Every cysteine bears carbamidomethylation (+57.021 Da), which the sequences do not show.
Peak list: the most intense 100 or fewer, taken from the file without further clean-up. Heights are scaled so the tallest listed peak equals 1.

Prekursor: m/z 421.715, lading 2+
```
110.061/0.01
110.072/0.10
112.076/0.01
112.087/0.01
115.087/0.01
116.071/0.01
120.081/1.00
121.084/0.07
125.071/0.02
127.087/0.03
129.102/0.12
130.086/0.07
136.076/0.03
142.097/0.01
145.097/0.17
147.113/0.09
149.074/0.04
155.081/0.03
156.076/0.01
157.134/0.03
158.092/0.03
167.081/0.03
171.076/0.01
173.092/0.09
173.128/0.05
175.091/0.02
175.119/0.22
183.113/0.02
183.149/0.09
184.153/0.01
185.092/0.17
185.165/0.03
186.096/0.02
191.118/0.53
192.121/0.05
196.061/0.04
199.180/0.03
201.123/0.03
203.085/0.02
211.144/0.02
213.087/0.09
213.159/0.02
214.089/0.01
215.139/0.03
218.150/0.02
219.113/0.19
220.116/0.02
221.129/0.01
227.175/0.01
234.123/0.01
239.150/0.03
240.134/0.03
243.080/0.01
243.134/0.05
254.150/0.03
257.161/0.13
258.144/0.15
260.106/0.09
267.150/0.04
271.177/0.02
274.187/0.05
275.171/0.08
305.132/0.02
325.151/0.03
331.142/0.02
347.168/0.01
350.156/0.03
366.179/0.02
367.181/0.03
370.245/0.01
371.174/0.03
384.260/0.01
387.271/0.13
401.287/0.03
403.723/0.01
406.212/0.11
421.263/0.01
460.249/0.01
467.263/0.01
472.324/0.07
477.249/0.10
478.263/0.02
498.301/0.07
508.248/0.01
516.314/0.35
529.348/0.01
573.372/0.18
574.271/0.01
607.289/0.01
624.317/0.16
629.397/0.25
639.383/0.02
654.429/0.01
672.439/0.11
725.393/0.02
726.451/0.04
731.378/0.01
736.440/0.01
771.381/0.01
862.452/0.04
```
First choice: AFFAMQK
Estimated probability: 98%
Chemical formula: C40H59N9O9S
Calculated mass: 841.4156 Da
Matched intensity: 45%
Residues the ladder does not order: none
Ions assigned: 120.081 Imm-F | 121.084 Imm-F iso1 | 129.102 y1-H2O | 130.086 y1-NH3 | 147.113 y1 | 191.118 a2 | 192.121 a2 iso1 | 219.113 b2 | 220.116 b2 iso1 | 257.161 y2-H2O | 258.144 y2-NH3 | 275.171 y2 | 331.142 int(AMQ) | 350.156 int(FAM) | 366.179 b3 | 406.212 y3 | 477.249 y4 | 607.289 y5-NH3 | 624.317 y5 | 771.381 y6

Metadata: Organisms in this study: Spodoptera frugiperda and Trichoplusia ni. Experimental condition: strain: Sf21; material: cells; extract: tryptic peptides, high pH reversed-phase prefractionated; method: MaxQuant Andromeda peak list, HCD FTMS. The protease used was trypsin. Fragments with a clear isotope pattern were recalculated as singly charged ions.